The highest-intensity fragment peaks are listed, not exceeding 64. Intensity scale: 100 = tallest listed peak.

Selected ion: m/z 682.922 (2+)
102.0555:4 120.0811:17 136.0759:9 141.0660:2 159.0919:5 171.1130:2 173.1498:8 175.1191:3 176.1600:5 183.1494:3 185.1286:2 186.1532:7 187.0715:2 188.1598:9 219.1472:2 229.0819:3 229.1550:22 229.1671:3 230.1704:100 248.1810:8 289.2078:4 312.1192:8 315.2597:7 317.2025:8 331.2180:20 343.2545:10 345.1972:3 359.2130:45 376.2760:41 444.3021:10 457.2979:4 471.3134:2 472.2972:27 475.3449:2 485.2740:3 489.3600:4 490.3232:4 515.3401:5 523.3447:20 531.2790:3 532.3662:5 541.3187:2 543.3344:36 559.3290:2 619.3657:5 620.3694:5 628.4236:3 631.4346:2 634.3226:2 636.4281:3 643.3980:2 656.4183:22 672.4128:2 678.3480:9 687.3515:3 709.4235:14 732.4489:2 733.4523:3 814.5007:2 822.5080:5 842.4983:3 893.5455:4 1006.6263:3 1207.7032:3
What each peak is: 102.06 [immonium E]; 120.08 [immonium F]; 159.09 [immonium W]; 185.13 [int(IA)]; 230.17 [cleaved tag]; 331.22 [a1]; 359.21 [b1]; 376.28 [y1]; 444.30 [a2]; 472.30 [b2]; 515.34 [a3]; 523.34 [y2]; 543.33 [b3]; 628.42 [a4]; 656.42 [b4]; 709.42 [y3]; 814.50 [a5]; 822.51 [y4]; 842.50 [b5]; 893.55 [y5]; 1006.63 [y6]
Assignment: (+229.16)-EIALWFK(+229.16)
Confidence: 0.99
Also possible: none
Calculated monoisotopic mass: 1363.8270 Da; Matched intensity: 66%; From protein: nucleoside-diphosphate kinase (EMIHUDRAFT_60978, R1G1W3); Protein positions: 128-134; Precursor neutral mass: 1363.829 Da
Probable second peptide in the scan: (+229.16)-IFELVGVK(+229.16), 2+, precursor 681.94. Ions: 475.34 [y2]; 490.32 [b2]; 532.37 [y3]; 619.37 [b3]; 631.43 [y4]; 732.45 [b4]

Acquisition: In terms of species, the sample is from Emiliania huxleyi. The protease used was trypsin. Mass spectrometer Q Exactive HF, fragmentation HCD.